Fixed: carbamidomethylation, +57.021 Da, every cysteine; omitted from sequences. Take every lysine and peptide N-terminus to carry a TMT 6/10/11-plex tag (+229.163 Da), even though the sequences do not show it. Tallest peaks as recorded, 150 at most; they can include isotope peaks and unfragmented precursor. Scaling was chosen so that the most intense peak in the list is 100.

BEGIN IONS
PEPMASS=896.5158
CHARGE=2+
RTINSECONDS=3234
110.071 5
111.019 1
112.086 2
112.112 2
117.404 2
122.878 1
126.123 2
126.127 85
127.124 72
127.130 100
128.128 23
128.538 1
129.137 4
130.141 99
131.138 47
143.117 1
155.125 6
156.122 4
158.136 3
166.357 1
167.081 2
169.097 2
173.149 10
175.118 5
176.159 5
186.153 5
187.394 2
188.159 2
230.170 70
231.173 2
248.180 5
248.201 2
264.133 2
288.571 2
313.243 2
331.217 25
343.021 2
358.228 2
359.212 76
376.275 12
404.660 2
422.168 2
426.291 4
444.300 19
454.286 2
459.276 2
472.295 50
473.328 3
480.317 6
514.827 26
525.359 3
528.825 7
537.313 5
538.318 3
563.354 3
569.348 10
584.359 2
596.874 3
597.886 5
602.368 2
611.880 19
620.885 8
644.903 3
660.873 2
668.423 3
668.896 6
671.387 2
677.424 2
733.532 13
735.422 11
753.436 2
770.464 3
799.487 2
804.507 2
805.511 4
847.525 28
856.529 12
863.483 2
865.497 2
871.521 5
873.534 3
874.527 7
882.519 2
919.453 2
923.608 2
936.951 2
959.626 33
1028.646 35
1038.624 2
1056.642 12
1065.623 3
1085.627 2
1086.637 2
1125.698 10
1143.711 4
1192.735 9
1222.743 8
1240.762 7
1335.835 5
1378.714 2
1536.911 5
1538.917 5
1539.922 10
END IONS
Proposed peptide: ELPPS[Phospho]PEKK
Estimated confidence: near certain
Other possibilities: none
Error: +1.0 ppm | Protein: Microtubule-associated protein 4 (MAP4, P27816) | Protein positions: 692-700 | Species: Homo sapiens | Residues the ladder does not order: P4-S5, P6-E7
Annotated peaks: tag reporter 126.123; tag reporter 126.127; tag reporter 127.124; tag reporter 127.130; tag reporter 128.128; tag reporter 129.137; tag reporter 130.141; tag reporter 131.138; tag ion 230.170; tag ion isotope 231.173; a1 331.217; b1 359.212; y1 376.275; a2 444.300; b2-H2O 454.286; b2 472.295; y4++ 480.317; y5-H3PO4++ 514.827; y6-H3PO4++ 563.354; b3 569.348; PEK internal 584.359; y7-H3PO4++ 611.880; y7++ 660.873; y8-H3PO4++ 668.423; y2 733.532; b5-H3PO4 735.422; prec-H3PO4++ 847.525; y4 959.626; y5-H3PO4 1028.646; y6-H3PO4 1125.698; y7-H3PO4 1222.743; y8-H3PO4 1335.835

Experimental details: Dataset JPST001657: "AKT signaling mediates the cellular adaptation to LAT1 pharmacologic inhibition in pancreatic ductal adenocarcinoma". The origin of the sample is Homo sapiens. Digest: trypsin. Tandem mass spectra were obtained on Q Exactive.